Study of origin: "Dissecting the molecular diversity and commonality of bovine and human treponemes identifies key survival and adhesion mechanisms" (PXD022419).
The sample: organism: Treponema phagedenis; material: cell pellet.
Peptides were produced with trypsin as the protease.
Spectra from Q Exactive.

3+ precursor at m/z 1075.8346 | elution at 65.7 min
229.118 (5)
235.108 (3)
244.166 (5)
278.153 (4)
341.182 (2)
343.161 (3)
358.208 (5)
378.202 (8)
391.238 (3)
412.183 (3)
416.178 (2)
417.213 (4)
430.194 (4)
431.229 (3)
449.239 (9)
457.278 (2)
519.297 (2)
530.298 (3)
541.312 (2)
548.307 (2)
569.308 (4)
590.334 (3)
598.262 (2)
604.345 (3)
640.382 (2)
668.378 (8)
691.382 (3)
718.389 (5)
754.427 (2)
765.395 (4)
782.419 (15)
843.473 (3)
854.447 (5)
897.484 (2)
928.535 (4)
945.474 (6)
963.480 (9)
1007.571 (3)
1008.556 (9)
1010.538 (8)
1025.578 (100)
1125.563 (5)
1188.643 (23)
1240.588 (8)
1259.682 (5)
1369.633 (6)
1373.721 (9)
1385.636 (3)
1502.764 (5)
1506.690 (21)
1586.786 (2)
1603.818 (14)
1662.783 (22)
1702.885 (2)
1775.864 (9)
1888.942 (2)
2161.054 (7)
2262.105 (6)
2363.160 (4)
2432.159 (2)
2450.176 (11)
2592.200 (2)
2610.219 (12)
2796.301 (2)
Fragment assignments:
y2: 278.153
y3: 391.238
y4: 519.297
y5: 590.334
y6: 691.382
y7: 854.447
y9: 1010.538
y10: 1125.563
y11: 1240.588
y12: 1369.633
y13: 1506.690
y15: 1662.783
y16: 1775.864
y17: 1888.942
y20: 2161.054
y21: 2262.105
y22: 2363.160
y23: 2450.176
y24: 2610.219
y25: 2796.301
b2: 229.118
b3: 343.161
b4: 430.194
y23-H2O: 2432.159
y24-H2O: 2592.200
b4-H2O: 412.183
b5-H2O: 598.262
Likeliest peptide: DINSWC[Carbamidomethyl]STTGNTLIGVHEDS[Formyl]GVYTAQIMK [high, 90%]
Mods: carbamidomethylation on C6 and formylation on S20 | Chemical formula: C137H213N37O49S2 | Intensity explained: 36% | Bond coverage: 22 of 28 | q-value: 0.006 | Protein: Pyridine nucleotide-disulfide oxidoreductase (FUT82_17000, A0A0B7GSM5) | Protein positions: 612-640 | Neutral mass: 3224.482 Da | Order not fixed by the main ion series: D1-I2, G10-T12, G15-V16, G21-V22, M28-K29